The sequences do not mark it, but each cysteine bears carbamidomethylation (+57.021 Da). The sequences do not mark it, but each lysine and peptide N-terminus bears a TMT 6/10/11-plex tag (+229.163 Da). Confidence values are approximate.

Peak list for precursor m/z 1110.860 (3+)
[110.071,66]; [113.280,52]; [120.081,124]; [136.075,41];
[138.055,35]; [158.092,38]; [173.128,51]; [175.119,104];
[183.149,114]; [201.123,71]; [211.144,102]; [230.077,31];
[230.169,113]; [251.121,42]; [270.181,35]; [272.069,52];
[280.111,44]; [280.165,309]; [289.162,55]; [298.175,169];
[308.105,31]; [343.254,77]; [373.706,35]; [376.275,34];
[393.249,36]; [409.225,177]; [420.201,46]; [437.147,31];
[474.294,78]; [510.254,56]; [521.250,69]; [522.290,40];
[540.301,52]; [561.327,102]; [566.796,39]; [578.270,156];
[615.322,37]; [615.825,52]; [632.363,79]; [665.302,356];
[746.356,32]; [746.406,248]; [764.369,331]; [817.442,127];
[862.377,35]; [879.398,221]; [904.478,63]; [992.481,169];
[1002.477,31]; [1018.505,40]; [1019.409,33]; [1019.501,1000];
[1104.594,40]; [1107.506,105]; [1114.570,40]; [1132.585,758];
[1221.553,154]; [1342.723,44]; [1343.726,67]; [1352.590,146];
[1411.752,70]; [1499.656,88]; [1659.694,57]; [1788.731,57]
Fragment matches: y1 (175.119); y2 (289.162); y3 (420.201); y4 (521.250); y5 (578.270); y6 (665.302); y7 (764.369); y8 (879.398); y9 (992.481); y10 (1107.506); y11 (1221.553); y12 (1352.590); y13 (1499.656); y14 (1659.694); y15 (1788.731); b1 (343.254); b2 (474.294); b3 (561.327); b4 (632.363); b5 (746.406); b6 (817.442); b7 (904.478); b8 (1019.501); b9 (1132.585); b11 (1342.723); y1-NH3 (158.092); y7-H2O (746.356); y8-NH3 (862.377); b8-NH3 (1002.477); b9-H2O (1114.570); b12-H2O (1411.752); a9 (1104.594); LS-CO internal (173.128); LP-CO internal (183.149); LS internal (201.123); LP internal (211.144); ND internal (230.077); CF-CO internal (280.111); PLS-H2O internal (280.165); PLS internal (298.175); CF internal (308.105); ECF internal (437.147); PLSIE internal (540.301); F immonium (120.081); tag ion (230.169); b11 isotope (1343.726)
Assignment: LMSANASDLPLSIECFMNDIDVSGTMNR (99%)
Modifications: only the fixed ones
Chemical formula: C136[13C]4H229N36[15N]O48S4
Share of listed intensity explained: 87%
Protein: Heat shock 70 kDa protein 4 (Hspa4, Q61316)
Residues: 276-303
Species: Mus musculus
Order not shown by the fragments: P10-L11, S12-I13

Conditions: The sample under study is from Mus musculus. Tissue lysis in RIPA, acetone precipitation, trypsin digestion, TMT11plex labelling, ZIC-HILIC glycopeptide enrichment; Vanquish Neo nanoLC, Orbitrap Exploris 240, DDA stepped HCD. Digestion of the proteins employed trypsin. Fragmentation by HCD; spectra measured on Orbitrap Exploris 240.